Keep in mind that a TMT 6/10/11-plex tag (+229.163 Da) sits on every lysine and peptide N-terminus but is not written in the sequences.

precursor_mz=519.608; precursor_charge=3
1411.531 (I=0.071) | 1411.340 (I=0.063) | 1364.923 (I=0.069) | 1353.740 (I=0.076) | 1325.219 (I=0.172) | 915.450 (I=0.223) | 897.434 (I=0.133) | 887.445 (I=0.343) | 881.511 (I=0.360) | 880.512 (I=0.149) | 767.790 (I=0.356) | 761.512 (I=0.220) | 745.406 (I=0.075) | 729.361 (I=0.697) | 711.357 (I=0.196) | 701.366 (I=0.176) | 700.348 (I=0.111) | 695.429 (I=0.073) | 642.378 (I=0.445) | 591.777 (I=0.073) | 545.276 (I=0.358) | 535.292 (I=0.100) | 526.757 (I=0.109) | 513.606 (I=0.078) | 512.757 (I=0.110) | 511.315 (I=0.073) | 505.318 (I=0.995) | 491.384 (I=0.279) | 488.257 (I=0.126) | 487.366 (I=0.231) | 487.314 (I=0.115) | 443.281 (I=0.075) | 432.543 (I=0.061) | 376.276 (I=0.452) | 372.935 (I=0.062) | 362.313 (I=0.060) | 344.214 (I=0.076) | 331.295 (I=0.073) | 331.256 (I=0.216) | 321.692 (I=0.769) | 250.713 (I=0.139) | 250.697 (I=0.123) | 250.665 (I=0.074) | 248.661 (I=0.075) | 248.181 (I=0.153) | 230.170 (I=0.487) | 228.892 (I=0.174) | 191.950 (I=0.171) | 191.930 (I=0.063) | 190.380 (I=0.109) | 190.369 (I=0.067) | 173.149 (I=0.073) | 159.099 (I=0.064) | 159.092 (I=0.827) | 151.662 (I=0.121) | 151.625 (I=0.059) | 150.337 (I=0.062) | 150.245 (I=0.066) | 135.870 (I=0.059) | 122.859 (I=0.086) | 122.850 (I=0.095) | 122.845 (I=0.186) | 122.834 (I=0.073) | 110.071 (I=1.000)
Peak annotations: y1 +K = 376.276 | y2 +E = 505.318 | y3 +H = 642.378 | y3 2+ = 321.692 | b2 +EE = 488.257 | b3 +G = 545.276 | b5 +PS = 729.361 | b7 2+ +WH = 526.757 | b5-H2O = 711.357 | b6-H2O = 897.434 | a5 = 701.366 | parent-H2O 3+ = 513.606 | immonium H = 110.071 | immonium W = 159.092 | tag ion = 230.170
Sequence: EEGPSWHEK, probability 99%
Modified residues: only the fixed ones; Formula: C64[13C]8H107N15[15N]2O21; Explained intensity: 53%; Source protein: Phospho-N-acetylmuramoyl-pentapeptide-transferase (mraY, A0A171J9F5); Residues: 39-47; Measured neutral mass: 1555.802 Da

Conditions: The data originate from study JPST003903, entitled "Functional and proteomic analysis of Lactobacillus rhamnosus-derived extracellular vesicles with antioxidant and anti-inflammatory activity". The sample originates from Lacticaseibacillus rhamnosus. The sample: strain: BS-Pro-8 (KCTC 15876BP); material: bacterial vesicles (extracellular vesicles and cell-derived vesicles, pooled); method: TMT 6-plex, nano-LC C18, Orbitrap Exploris 480; tmt channels: extracellular vesicles and cell-derived vesicles. The protease used was trypsin. The experiment used HCD for fragmentation.